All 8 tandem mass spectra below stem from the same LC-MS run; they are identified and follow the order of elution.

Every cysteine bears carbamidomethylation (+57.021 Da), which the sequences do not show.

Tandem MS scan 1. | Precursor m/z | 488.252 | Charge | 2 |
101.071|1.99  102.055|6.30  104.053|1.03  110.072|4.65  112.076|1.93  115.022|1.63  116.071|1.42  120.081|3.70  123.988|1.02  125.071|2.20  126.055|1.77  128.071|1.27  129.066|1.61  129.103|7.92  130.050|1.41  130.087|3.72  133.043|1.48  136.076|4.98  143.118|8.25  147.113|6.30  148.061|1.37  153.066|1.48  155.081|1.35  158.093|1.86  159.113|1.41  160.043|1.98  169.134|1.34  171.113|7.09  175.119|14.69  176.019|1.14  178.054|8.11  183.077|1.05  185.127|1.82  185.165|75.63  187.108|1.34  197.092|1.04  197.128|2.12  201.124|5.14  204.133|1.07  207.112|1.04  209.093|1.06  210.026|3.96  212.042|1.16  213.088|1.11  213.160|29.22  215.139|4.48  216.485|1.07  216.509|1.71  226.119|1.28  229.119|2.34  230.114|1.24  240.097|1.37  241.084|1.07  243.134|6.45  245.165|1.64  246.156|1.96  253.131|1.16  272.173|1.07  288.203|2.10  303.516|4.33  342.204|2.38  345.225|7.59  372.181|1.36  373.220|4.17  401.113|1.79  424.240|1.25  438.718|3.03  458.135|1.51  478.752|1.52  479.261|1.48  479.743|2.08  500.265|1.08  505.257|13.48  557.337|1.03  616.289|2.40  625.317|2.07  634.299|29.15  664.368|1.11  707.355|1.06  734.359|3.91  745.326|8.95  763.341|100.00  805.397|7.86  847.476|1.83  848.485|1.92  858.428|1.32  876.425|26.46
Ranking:
- VLEECGIR, 0.99
Formula: C40H70N12O14S
Source protein: Succinate--CoA ligase [ADP-forming] subunit alpha (sucD, A0ABT6THC8)
Location: 274-281
Observed mass: 974.489 Da
Identified fragments:
- 102.055: imm. E
- 133.043: imm. C(cam)
- 143.118: internal GI-CO
- 158.093: y1-NH3
- 171.113: internal GI
- 175.119: y1
- 185.165: a2
- 213.160: b2
- 215.139: internal LE-CO
- 243.134: internal LE
- 253.131: y4++
- 288.203: y2
- 342.204: b3
- 345.225: y3
- 438.718: y7++
- 505.257: y4
- 616.289: y5-H2O
- 634.299: y5
- 745.326: y6-H2O
- 763.341: y6
- 876.425: y7

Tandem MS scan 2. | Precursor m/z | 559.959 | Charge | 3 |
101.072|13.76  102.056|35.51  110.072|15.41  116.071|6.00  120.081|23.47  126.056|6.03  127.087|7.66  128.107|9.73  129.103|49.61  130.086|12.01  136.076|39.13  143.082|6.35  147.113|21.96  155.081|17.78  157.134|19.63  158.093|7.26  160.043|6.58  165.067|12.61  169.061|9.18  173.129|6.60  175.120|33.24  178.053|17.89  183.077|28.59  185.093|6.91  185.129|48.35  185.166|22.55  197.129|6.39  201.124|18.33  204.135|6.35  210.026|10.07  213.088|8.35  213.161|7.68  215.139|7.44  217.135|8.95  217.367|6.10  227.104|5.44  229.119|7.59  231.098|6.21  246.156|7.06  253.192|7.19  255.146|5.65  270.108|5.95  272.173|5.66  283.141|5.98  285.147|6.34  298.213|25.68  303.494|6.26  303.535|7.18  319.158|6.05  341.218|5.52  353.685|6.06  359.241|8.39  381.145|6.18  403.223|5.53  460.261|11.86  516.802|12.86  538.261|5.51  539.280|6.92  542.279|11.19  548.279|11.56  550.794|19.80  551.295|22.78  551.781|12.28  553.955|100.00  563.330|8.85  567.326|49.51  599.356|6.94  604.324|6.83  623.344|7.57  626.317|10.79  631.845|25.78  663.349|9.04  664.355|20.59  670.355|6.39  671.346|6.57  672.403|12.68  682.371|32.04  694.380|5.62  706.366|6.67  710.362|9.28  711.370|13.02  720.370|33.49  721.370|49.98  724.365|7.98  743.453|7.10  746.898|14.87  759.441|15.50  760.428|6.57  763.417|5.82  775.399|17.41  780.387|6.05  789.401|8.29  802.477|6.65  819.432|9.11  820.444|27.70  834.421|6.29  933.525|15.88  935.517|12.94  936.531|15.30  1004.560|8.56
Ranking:
- QGETETIRAEGFLAR, 0.99
Formula: C71H116N22O25
Source protein: Peptide deformylase (def, A0ABT6TLH8)
Location: 113-127
Observed mass: 1676.855 Da
Identified fragments:
- 101.072: a1
- 102.056: imm. E
- 120.081: imm. F
- 158.093: a2
- 169.061: b2-NH3
- 175.120: y1
- 246.156: y2
- 359.241: y3
- 460.261: y8++
- 516.802: y9++
- 553.955: parent-H2O+++
- 563.330: y5
- 567.326: y10++
- 631.845: y11++
- 682.371: y12++
- 746.898: y13++
- 763.417: y7
- 775.399: y14++
Likely interfering peptide: IALVGPYGQAK, charge 2, m/z 558.83; its peaks: y1 147.113, b2 185.129, b3 298.213, y6 663.349, y7 720.370, y8 819.432

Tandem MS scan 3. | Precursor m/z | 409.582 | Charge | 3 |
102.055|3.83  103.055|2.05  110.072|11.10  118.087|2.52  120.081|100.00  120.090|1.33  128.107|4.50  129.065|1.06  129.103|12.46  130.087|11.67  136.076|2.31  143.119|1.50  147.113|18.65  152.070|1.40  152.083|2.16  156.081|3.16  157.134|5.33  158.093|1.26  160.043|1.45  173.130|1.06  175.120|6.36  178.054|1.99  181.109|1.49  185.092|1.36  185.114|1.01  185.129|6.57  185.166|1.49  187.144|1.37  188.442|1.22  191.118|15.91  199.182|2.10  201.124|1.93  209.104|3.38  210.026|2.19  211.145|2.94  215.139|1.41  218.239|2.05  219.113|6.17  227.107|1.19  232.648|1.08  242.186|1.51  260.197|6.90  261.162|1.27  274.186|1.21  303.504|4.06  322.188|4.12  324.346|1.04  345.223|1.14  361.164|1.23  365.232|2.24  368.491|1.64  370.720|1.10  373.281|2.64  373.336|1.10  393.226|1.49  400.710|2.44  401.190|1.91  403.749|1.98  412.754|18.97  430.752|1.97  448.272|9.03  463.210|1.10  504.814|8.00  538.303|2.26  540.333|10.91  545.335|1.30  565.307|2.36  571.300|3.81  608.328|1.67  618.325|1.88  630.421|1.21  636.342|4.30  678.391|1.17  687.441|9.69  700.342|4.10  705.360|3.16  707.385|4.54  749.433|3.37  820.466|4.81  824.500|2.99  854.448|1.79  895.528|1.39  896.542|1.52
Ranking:
- FALAHGTGVIIK, 0.99
Formula: C58H95N15O14
Source protein: Trypsin-like peptidase domain-containing protein (KB449_36150, A0ABT6TUB9)
Location: 103-114
Observed mass: 1225.724 Da
Identified fragments:
- 110.072: imm. H
- 120.081: imm. F
- 129.103: y1-H2O
- 130.087: y1-NH3
- 147.113: y1
- 157.134: internal AL-CO
- 181.109: internal AH-CO
- 185.129: internal AL
- 187.144: y3++
- 191.118: a2
- 209.104: internal AH
- 219.113: b2
- 242.186: y2-H2O
- 260.197: y2
- 322.188: internal LAH
- 373.281: y3
- 393.226: internal ALAH
- 403.749: y8-H2O++
- 412.754: y8++
- 448.272: y9++
- 504.814: y10++
- 540.333: y11++
- 630.421: y6
- 687.441: y7
- 824.500: y8
- 854.448: b9

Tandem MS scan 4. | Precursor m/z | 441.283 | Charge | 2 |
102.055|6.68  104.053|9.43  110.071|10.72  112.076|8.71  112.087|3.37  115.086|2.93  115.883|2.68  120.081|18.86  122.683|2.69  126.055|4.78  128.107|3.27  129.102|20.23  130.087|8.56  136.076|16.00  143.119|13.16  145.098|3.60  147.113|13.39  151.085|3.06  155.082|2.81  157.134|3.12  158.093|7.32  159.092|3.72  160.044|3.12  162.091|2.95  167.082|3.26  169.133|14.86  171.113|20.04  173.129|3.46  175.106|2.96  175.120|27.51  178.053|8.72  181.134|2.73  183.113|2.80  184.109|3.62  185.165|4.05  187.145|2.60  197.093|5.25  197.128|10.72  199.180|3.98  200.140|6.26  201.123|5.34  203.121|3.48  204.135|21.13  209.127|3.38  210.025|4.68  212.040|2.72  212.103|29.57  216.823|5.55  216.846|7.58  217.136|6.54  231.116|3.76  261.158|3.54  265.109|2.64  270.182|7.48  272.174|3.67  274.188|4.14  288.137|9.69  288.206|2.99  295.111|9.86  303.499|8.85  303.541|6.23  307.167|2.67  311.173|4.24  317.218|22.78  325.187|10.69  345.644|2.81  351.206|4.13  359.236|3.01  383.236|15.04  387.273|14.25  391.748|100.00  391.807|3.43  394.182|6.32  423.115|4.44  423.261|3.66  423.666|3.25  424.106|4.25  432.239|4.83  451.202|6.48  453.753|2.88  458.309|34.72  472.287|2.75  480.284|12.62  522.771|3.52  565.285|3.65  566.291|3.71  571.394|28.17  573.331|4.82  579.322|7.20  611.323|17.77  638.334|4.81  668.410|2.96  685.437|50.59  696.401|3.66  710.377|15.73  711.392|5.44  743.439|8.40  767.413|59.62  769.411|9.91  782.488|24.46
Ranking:
- VPNLALVR, 0.99
Formula: C40H72N12O10
Observed mass: 880.551 Da
Identified fragments:
- 112.087: imm. R-NH3
- 158.093: y1-NH3
- 169.133: a2
- 175.120: y1
- 197.128: b2
- 274.188: y2
- 311.173: b3
- 325.187: internal PNL
- 383.236: y7-NH3++
- 387.273: y3
- 391.748: y7++
- 458.309: y4
- 571.394: y5
- 668.410: y6-NH3
- 685.437: y6
- 782.488: y7

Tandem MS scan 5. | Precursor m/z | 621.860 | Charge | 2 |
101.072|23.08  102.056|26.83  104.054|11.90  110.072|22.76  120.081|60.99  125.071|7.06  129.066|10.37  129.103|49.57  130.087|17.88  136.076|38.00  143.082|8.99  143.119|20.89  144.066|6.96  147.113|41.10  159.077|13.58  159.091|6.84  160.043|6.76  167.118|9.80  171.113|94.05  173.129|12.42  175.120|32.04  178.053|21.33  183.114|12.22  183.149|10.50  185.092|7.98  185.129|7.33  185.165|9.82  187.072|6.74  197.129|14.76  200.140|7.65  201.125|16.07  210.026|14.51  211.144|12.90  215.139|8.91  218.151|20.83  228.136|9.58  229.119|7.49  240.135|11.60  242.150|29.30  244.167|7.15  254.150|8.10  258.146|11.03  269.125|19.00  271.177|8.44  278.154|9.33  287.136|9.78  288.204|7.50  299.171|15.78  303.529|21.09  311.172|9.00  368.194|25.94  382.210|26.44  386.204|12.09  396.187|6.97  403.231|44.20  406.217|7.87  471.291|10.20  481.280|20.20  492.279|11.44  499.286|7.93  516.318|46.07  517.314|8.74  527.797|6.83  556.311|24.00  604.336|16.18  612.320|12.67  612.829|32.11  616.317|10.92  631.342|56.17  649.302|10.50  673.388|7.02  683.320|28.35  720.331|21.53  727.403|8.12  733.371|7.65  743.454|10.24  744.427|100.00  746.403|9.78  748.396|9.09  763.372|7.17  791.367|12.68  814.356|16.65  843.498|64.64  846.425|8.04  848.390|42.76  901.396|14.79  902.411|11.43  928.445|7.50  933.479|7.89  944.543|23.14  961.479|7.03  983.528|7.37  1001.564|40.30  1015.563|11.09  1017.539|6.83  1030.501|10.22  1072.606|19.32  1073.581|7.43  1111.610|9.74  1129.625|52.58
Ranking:
- IGAGTVLDLGQAK, 0.85
- IGAGTVLDIGQAK, 0.15
Formula: C54H95N15O18
Observed mass: 1241.705 Da
Identified fragments (best match):
- 101.072: imm. Q
- 129.066: internal GA
- 129.103: y1-H2O
- 130.087: y1-NH3
- 143.119: a2
- 147.113: y1
- 159.077: internal GT
- 171.113: b2
- 200.140: y2-H2O
- 201.125: y2-NH3
- 218.151: y2
- 229.119: internal LD
- 240.135: internal GTV-H2O
- 242.150: b3
- 258.146: internal GTV
- 271.177: a4
- 287.136: internal GAGT
- 299.171: b4
- 382.210: b5-H2O
- 386.204: y4-NH3
- 403.231: y4
- 471.291: a6
- 481.280: b6-H2O
- 492.279: y10-H2O++
- 499.286: b6
- 516.318: y5
- 527.797: y11-H2O++
- 556.311: y12-H2O++
- 631.342: y6
- 727.403: b8
- 744.427: y7
- 843.498: y8
- 944.543: y9
- 1001.564: y10
- 1072.606: y11
- 1111.610: y12-H2O
- 1129.625: y12

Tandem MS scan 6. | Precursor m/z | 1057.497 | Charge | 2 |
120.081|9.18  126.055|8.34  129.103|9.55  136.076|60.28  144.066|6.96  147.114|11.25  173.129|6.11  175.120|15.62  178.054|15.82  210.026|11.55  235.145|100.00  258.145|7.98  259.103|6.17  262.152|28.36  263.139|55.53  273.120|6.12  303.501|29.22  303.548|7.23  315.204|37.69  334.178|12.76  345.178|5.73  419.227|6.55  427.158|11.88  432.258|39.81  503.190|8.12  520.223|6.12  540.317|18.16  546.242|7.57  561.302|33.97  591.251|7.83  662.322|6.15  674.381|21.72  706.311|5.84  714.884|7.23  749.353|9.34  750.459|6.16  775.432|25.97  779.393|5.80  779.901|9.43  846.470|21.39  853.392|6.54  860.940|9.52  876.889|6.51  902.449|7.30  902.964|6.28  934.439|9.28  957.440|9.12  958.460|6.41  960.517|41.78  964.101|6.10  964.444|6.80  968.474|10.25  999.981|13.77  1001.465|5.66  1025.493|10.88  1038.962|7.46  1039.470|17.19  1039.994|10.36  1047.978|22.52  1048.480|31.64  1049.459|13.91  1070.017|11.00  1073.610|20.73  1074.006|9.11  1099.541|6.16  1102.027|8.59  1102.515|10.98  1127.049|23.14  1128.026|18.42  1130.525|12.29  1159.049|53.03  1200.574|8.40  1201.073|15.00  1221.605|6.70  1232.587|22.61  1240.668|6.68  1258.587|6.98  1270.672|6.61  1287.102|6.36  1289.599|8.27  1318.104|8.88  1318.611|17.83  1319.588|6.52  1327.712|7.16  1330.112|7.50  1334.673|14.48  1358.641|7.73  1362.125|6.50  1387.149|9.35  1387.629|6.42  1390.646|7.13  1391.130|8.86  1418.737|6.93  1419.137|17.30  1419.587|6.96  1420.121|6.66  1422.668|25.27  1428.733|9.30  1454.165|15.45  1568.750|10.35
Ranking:
- SLGSSNSM[+15.9949]NM[+15.9949]INATLEGLSR, 0.99
Formula: C83H144N26O34S2
Source protein: Small ribosomal subunit protein uS5 (rpsE, A0ABT6TC60)
Location: 126-145
Observed mass: 2112.979 Da
Identified fragments:
- 173.129: a2
- 175.120: y1
- 258.145: b3
- 262.152: y2
- 345.178: b4
- 432.258: y4
- 561.302: y5
- 674.381: y6
- 775.432: y7
- 846.470: y8
- 876.889: y16-NH3++
- 957.440: y18++
- 960.517: y9
- 1025.493: parent-CH4SO++
- 1048.480: parent-H2O++
- 1073.610: y10
- 1270.672: y12-CH4SO
- 1334.673: y12
- 1568.750: y14

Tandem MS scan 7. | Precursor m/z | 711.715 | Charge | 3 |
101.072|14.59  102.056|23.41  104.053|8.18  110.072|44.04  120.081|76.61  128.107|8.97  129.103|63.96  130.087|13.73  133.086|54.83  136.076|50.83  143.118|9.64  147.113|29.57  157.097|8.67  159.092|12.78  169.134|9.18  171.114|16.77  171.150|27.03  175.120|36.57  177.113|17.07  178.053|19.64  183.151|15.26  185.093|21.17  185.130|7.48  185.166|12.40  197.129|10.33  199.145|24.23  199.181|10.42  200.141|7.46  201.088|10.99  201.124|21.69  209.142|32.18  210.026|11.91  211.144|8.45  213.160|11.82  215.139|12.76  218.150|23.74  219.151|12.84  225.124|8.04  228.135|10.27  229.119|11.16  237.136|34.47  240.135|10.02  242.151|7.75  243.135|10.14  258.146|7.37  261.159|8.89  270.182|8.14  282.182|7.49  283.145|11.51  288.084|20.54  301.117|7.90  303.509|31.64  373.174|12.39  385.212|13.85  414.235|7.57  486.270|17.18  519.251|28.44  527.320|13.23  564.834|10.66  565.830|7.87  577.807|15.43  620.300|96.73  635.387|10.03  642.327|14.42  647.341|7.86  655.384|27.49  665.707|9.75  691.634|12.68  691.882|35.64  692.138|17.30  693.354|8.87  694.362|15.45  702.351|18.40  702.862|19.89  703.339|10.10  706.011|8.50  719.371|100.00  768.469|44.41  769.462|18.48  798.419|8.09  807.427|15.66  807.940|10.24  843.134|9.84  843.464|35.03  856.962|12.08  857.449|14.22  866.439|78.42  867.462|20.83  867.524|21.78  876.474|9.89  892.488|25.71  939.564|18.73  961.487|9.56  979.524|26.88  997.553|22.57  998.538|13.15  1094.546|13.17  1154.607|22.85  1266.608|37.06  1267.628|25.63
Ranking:
- LGDKIQLVGDDLFVTNTER, 0.99
Formula: C93H153N25O32
Source protein: Enolase (eno, A0ABT6TPL8)
Location: 303-321
Observed mass: 2132.123 Da
Identified fragments:
- 101.072: imm. Q
- 102.056: imm. E
- 120.081: imm. F
- 143.118: a2
- 171.114: b2
- 175.120: y1
- 258.146: a3
- 270.182: internal LVG
- 288.084: internal GDD
- 385.212: internal LVGD
- 414.235: b4
- 519.251: y4
- 527.320: b5
- 577.807: b11++
- 620.300: y5
- 655.384: b6
- 702.351: y6-NH3
- 719.371: y6
- 768.469: b7
- 807.940: b15++
- 866.439: y7
- 867.524: b8
- 979.524: y8
- 1094.546: y9
- 1154.607: b11
- 1266.608: y11

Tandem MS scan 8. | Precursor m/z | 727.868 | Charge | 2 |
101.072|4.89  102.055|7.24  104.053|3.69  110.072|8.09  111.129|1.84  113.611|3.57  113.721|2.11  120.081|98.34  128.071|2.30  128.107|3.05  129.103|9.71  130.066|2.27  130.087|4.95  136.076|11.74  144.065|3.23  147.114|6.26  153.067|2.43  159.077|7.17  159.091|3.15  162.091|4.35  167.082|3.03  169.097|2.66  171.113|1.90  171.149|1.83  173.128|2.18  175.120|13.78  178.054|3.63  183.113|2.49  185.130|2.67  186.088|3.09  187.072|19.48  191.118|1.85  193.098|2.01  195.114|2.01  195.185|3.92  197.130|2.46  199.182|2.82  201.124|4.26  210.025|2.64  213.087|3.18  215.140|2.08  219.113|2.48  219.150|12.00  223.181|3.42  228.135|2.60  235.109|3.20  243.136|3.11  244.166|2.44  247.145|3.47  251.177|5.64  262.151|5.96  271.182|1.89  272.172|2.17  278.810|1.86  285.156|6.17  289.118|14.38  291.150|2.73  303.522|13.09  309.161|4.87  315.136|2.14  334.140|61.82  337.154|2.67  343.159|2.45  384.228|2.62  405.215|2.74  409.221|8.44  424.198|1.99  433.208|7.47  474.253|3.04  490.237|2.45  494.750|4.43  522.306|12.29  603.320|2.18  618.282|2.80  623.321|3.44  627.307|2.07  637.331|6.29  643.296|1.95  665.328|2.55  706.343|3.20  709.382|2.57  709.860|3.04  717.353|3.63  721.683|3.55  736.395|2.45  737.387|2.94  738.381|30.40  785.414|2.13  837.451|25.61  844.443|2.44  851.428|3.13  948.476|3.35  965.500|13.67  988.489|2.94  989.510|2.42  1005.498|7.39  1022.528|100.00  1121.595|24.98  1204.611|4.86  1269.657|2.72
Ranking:
- DAFVGQVTDLFSR, 0.99
Formula: C65H99N17O21
Source protein: Signal recognition particle receptor FtsY (ftsY, A0ABT6TJ27)
Location: 31-43
Observed mass: 1453.721 Da
Identified fragments:
- 101.072: imm. Q
- 120.081: imm. F
- 159.077: a2
- 173.128: internal VT-CO
- 175.120: y1
- 183.113: internal VT-H2O
- 186.088: internal GQ
- 187.072: b2
- 191.118: internal AF-CO
- 201.124: internal VT
- 219.113: internal AF
- 219.150: internal FV-CO
- 228.135: internal QV
- 235.109: internal FS
- 247.145: internal FV
- 262.151: y2
- 285.156: internal VGQ
- 334.140: b3
- 384.228: internal VGQV
- 405.215: a4
- 409.221: y3
- 433.208: b4
- 474.253: y8-H2O++
- 490.237: b5
- 522.306: y4
- 618.282: b6
- 637.331: y5
- 717.353: b7
- 738.381: y6
- 837.451: y7
- 948.476: y8-NH3
- 965.500: y8
- 1005.498: y9-NH3
- 1022.528: y9
- 1121.595: y10

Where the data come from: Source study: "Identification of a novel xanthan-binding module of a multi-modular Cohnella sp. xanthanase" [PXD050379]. This sample is of Cohnella sp. origin. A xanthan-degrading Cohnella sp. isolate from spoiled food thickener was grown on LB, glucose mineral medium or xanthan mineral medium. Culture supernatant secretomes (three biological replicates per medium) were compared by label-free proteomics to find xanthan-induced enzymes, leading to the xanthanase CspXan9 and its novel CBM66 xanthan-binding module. Protease: trypsin. The fragmentation method was HCD, and the measurements were made on Q Exactive HF.